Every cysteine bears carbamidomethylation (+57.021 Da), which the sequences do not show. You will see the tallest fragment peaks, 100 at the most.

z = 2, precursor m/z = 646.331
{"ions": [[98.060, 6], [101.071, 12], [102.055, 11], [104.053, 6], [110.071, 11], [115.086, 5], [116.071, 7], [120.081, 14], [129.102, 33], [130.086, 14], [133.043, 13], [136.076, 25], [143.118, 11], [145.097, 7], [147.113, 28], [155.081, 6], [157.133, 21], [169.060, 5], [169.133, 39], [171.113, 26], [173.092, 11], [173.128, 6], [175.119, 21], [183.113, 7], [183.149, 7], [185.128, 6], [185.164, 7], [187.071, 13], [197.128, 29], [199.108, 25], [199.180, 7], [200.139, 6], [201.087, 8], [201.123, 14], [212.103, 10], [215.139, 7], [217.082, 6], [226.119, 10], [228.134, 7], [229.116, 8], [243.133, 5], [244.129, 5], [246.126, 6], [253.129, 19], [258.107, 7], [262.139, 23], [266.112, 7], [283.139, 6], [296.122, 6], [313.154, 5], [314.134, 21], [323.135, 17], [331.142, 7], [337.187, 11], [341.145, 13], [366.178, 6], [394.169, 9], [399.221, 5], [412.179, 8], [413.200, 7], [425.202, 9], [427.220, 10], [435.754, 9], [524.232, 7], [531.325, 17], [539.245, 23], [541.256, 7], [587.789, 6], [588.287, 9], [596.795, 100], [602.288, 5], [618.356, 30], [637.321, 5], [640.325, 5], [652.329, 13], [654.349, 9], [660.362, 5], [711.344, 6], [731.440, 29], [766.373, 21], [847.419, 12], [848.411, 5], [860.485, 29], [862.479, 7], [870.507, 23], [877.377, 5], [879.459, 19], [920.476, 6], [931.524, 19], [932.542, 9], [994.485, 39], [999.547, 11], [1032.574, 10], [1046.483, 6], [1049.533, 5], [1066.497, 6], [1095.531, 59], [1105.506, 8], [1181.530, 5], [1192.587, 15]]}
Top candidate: VPTDLNINYDK
Certainty: 0.99
Alternative assignments: none close
Monoisotopic mass: 1290.6456 Da
Share of listed intensity explained: 43%
Backbone bonds with an ion: 10 of 10
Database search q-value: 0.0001
Organism: Giardia intestinalis
Order not shown by the fragments: none
Peak identities: y1 147.11, y2 262.14, y3 425.20, y4 539.25, y5 652.33, y6 766.37, y7 879.46, y8 994.49, y9 1095.53, y10 1192.59, y10(2+) 596.80, b2 197.13, b4 413.20, b6 640.33, y1-H2O 129.10, y1-NH3 130.09, y2-H2O 244.13, y10-H2O(2+) 587.79, y10-NH3(2+) 588.29, a2 169.13, p-H2O(2+) 637.32, int PTD-H2O 296.12, int PTD 314.13, int PTDL 427.22, int PTDLNI 654.35, imm(Y) 136.08

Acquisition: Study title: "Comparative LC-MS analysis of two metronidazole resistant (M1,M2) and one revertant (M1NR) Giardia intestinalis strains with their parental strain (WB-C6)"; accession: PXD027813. Species sampled: Giardia lamblia ATCC 50803. Recorded for this sample: material: trophozoite cells; medium: TYI-S-33; strain: WB-C6; genotype: parental, metronidazole sensitive. The protease used was trypsin. The instrument was Q Exactive Plus, and the fragmentation method was HCD.